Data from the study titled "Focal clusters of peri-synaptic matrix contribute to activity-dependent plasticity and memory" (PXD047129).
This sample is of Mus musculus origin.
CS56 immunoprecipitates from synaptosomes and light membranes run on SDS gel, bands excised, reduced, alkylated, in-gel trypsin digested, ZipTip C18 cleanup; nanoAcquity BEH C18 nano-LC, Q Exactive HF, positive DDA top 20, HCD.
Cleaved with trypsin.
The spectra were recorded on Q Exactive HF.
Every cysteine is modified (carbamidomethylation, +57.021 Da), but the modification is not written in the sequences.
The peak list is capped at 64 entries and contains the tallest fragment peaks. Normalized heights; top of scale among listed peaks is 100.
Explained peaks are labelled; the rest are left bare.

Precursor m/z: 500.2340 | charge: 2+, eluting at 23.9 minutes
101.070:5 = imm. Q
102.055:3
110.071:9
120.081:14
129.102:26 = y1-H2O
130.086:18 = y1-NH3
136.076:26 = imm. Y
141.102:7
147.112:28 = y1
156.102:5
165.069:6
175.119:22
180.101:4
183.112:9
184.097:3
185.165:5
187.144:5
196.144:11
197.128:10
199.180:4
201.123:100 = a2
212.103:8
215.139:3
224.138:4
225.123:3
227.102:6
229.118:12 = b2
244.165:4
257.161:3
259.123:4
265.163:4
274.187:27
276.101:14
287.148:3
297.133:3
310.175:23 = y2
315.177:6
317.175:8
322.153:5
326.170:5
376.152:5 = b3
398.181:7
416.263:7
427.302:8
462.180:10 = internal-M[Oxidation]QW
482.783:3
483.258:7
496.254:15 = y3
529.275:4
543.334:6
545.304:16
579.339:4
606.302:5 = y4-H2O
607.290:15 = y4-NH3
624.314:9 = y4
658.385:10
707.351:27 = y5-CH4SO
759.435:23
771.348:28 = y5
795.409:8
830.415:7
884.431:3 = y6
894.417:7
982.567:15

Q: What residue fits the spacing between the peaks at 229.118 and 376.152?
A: The separation is 147.034, consistent with methionine (M) with oxidation at residue mass 147.035.

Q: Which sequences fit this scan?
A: DLM[Oxidation]QWYK, probability 99%
Looks chimeric with: QLTLEQLR (2+, m/z 500.79): y1 175.12, y3 416.26, y4 545.30, y5 658.39, y6 759.44